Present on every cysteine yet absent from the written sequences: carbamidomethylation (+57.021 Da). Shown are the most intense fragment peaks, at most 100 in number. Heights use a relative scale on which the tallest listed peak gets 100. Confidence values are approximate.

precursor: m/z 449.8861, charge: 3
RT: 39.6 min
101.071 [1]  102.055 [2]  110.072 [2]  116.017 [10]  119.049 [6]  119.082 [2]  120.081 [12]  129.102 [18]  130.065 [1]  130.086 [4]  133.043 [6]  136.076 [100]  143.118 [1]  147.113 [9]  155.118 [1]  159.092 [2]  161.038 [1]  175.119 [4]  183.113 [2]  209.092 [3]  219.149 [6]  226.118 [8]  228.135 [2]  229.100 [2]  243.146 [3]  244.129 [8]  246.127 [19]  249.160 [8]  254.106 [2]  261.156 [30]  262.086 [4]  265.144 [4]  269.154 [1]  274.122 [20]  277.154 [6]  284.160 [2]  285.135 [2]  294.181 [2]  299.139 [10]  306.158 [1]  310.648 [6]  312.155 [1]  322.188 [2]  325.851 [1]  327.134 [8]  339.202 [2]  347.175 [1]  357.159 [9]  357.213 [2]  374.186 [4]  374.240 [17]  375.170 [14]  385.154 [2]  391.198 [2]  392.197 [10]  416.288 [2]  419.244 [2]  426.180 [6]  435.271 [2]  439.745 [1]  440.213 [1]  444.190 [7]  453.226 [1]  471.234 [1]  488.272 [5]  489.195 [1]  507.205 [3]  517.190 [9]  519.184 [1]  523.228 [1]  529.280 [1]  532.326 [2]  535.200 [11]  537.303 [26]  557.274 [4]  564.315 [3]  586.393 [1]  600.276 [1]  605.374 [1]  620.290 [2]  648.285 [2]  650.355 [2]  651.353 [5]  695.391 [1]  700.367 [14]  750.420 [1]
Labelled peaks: y1-H2O at 129.10, y1-NH3 at 130.09, a1 at 133.04, imm Y at 136.08, y1 at 147.11, internal LN at 228.14, y2-H2O at 243.15, y2-NH3 at 244.13, a2 at 246.13, internal IY-CO at 249.16, y2 at 261.16, internal TC at 262.09, y4(2+) at 269.15, b2 at 274.12, internal IY at 277.15, internal YY-CO at 299.14, internal YY at 327.13, a3 at 347.18, b3-H2O at 357.16, y3-NH3 at 357.21, y3 at 374.24, b3 at 375.17, internal YLN at 391.20, a4 at 507.21, b4-H2O at 517.19, b4 at 535.20, y4 at 537.30, a5 at 620.29, b5 at 648.29, y5 at 700.37
Call: CITCIYYLNK - secure
Modifications: only the fixed ones
Molecular formula: C60H94N14O17S2
Theoretical neutral mass: 1346.6363 Da
Precursor error: +0.1 ppm
Intensity explained: 70%
Bond coverage: 8 of 9
Source protein: Prolyl hydroxylase EGLN3 (EGLN3, Q9H6Z9)
Taxon: Homo sapiens
Neutral mass: 1346.636 Da
Order not shown by the fragments: C1-I2

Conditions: Derived from Homo sapiens. Conditions of this sample: strain: HEK293T; medium: DMEM with 10% fetal calf serum and 2 mM glutamine; method: Q Exactive, HCD, label-free. Peptides were produced with trypsin as the protease. Fragmentation used: HCD.